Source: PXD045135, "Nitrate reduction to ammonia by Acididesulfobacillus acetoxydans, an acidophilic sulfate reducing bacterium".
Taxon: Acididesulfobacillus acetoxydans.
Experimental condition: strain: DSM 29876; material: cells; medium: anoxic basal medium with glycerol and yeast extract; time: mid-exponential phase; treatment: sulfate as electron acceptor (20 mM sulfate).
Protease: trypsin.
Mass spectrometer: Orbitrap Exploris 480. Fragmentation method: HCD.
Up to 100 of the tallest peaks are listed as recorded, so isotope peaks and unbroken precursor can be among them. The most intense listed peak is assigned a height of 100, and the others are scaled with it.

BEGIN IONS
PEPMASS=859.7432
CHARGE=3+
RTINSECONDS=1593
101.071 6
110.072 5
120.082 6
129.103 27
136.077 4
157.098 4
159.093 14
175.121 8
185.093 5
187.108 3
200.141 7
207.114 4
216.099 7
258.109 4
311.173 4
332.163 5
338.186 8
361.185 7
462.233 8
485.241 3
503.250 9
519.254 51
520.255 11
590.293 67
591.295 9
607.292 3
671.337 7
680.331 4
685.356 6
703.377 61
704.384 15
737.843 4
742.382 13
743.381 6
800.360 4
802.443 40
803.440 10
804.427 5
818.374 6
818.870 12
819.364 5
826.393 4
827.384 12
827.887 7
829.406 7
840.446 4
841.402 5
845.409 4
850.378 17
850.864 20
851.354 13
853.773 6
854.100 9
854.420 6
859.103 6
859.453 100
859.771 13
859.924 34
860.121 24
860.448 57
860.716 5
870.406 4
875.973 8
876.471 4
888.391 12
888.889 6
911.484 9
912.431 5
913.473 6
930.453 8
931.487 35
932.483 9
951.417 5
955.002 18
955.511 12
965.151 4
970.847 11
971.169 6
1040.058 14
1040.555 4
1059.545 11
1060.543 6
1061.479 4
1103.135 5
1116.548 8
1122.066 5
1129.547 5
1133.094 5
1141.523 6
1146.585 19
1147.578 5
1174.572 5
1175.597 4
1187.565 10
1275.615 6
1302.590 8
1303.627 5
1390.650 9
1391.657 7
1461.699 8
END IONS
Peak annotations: 175.12 = y1; 361.19 = y3; 462.23 = y4; 519.25 = y5; 590.29 = y6; 703.38 = y7; 802.44 = y8; 931.49 = y9; 1059.55 = y10; 1146.59 = y11; 1275.62 = y12; 1390.65 = y13; 1461.70 = y14; 200.14 = b2; 503.25 = b5; 671.34 = b7; 742.38 = b8; 829.41 = b9; 930.45 = b10; 1116.55 = b11; 1187.57 = b12; 1302.59 = b13; 888.39 = b17²⁺; 685.36 = y7-H2O; 913.47 = y9-H2O; 1129.55 = y11-NH3; 311.17 = b3-H2O; 485.24 = b5-H2O; 912.43 = b10-H2O; 157.10 = int. SP-CO; 185.09 = int. SP; 216.10 = int. SQ; 258.11 = int. QE; 101.07 = Q immonium; 159.09 = W immonium; 520.26 = y5 M+1; 591.30 = y6 M+1; 704.38 = y7 M+1; 743.38 = b8 M+1; 803.44 = y8 M+1; 888.89 = b17²⁺ M+1; 932.48 = y9 M+1; 1060.54 = y10 M+1; 1391.66 = y13 M+1
Candidate: AKESSPAASTWADESQEVLAGTGER (very strong)
Share of listed intensity explained: 49%
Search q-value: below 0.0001
Protein match: Uncharacterized protein (DEACI_1926, A0A8S0WFQ9)
Protein positions: 94-118
Measured neutral mass: 2576.208 Da
Order not fixed by the main ion series: A1-K2, E3-S5, P6-A7, G23-E24